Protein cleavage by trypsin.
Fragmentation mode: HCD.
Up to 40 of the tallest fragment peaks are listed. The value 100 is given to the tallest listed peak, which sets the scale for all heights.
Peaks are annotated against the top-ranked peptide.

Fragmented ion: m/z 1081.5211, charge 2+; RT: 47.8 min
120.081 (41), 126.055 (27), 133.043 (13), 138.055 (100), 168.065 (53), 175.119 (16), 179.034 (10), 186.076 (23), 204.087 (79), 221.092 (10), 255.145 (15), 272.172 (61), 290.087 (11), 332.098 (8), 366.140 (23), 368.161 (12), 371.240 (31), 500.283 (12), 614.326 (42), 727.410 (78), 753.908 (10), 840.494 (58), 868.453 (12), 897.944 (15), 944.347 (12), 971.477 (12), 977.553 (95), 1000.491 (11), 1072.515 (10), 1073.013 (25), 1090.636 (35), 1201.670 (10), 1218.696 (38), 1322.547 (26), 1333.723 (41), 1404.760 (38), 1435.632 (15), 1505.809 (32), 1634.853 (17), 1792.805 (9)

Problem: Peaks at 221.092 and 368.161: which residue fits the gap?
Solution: The difference is 147.069, which corresponds to phenylalanine (F), residue mass 147.068.

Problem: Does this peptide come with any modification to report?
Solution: Reportable modification: yes; carbamidomethylation on C4.

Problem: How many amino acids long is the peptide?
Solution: Number of residues: 18.

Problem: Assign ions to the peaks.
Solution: imm(F) at 120.081, imm(C(cam)) at 133.043, y1+ at 175.119, b2+ at 221.092, y2-NH3+ at 255.145, y2+ at 272.172, b3+ at 368.161, y3+ at 371.240, y4+ at 500.283, y5+ at 614.326, y6+ at 727.410, y7+ at 840.494, y15++ at 897.944, b8+ at 944.347, y16++ at 971.477, y8+ at 977.553, p-H2O++ at 1072.515, p-NH3++ at 1073.013, y9+ at 1090.636, y10-NH3+ at 1201.670, y10+ at 1218.696, b11+ at 1322.547, y11+ at 1333.723, y12+ at 1404.760, b12+ at 1435.632, y13+ at 1505.809, y14+ at 1634.853

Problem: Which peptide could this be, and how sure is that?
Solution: YGFC[Carbamidomethyl]ETADQLHILNEVPR
Match probability: 99%
Alternative assignments: none

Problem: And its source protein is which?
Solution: Complement component C8 gamma chain (C8g, Q8VCG4), residues 185 to 202.